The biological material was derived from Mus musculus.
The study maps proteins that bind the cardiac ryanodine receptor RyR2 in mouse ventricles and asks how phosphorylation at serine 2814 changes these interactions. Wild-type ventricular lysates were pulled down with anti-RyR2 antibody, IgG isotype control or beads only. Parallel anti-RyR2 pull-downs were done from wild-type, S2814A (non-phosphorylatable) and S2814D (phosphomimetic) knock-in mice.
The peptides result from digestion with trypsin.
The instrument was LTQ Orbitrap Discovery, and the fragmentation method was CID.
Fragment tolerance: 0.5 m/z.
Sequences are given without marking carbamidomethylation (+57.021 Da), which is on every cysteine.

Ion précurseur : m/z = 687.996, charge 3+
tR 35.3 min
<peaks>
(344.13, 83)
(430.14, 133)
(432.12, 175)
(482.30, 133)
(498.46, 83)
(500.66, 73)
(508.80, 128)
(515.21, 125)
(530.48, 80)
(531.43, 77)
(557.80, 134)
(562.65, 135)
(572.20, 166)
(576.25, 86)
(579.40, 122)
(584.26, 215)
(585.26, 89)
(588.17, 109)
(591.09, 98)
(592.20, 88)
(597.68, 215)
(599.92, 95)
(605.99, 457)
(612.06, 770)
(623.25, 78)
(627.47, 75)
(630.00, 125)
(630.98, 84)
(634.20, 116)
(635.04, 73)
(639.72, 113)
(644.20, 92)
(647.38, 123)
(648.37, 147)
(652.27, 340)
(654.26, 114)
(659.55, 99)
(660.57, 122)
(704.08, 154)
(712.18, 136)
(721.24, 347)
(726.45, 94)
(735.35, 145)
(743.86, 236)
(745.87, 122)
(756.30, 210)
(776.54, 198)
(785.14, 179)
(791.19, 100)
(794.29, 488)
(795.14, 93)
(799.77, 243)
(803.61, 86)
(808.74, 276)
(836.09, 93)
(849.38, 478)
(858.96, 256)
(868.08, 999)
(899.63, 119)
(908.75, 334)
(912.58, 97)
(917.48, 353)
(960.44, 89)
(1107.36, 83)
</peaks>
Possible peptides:
* DIVM(ox)TQSQKFM(ox)STSVGDR [99%]
PTMs: oxidation on M4 and oxidation on M11; Molecular formula: C84H140N24O32S2; Intensity explained: 41%; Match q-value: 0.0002; Precursor neutral mass: 2060.966 Da; Residues whose order the peaks leave open: D1-I2, V3-M4, K9-F10, T13-S14, V15-R18
Assigned peaks:
| m/z | ion |
|---|---|
| 634.20 | y_6 |
| 721.24 | y_7 |
| 572.20 | y_10(2+) |
| 743.86 | y_13(2+) |
| 794.29 | y_14(2+) |
| 917.48 | y_16(2+) |
| 612.06 | y_16(3+) |
| 576.25 | b_5 |
| 704.08 | b_6 |
| 791.19 | b_7 |
| 597.68 | b_10(2+) |
| 808.74 | b_14(2+) |
| 849.38 | b_15-H2O(2+) |
| 868.08 | y_8 or y_15(2+) |